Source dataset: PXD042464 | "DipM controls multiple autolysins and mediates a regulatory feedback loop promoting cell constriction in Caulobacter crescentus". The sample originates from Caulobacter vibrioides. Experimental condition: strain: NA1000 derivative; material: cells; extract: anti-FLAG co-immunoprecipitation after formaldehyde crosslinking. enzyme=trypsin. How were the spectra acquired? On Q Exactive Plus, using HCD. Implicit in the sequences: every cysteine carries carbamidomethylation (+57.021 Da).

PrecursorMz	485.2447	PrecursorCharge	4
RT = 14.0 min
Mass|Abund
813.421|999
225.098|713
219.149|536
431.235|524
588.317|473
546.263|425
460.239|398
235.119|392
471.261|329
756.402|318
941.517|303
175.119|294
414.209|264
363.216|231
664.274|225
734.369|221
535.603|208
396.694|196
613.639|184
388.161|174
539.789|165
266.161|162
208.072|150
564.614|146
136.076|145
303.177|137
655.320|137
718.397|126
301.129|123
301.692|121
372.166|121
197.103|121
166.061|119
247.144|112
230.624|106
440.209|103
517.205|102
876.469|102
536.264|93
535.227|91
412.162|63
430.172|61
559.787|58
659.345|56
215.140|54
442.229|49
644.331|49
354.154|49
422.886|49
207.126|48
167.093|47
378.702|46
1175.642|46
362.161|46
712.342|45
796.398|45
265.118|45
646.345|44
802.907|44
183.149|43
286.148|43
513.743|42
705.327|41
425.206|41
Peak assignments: 136.076 Imm-Y | 175.119 y1 | 197.103 SH-CO internal | 219.149 a2 | 225.098 SH internal | 235.119 PH internal | 247.144 b2 | 265.118 y4-NH3++ | 266.161 HK internal | 286.148 y2-NH3 | 301.129 HY internal | 303.177 y2 | 354.154 FSH-H2O internal | 363.216 PHK internal | 372.166 FSH internal | 378.702 y6++ | 388.161 SHY internal | 412.162 HYE-H2O internal | 414.209 y3-NH3 | 430.172 HYE internal | 431.235 y3 | 471.261 y8++ | 517.205 SHYE internal | 535.227 FSHY internal | 535.603 y13+++ | 539.789 y9++ | 546.263 y4 | 564.614 y14+++ | 588.317 y10++ | 613.639 y15+++ | 644.331 y11-NH3++ | 659.345 y5 | 734.369 y12++ | 756.402 y6 | 796.398 y7-NH3 | 802.907 y13++ | 813.421 y7 | 941.517 y8 | 1175.642 y10
Suggested sequence: VFSHYEPHKGPIDQQR
Estimated confidence: firm, 99%
Runners-up: none close
Precursor error: -2.4 ppm
Explained intensity: 78%
Bond coverage: 14 of 15
From protein: Large ribosomal subunit assembly factor BipA (bipA, A0A0H3C6J8)
Species: Caulobacter vibrioides
Precursor neutral mass: 1936.950 Da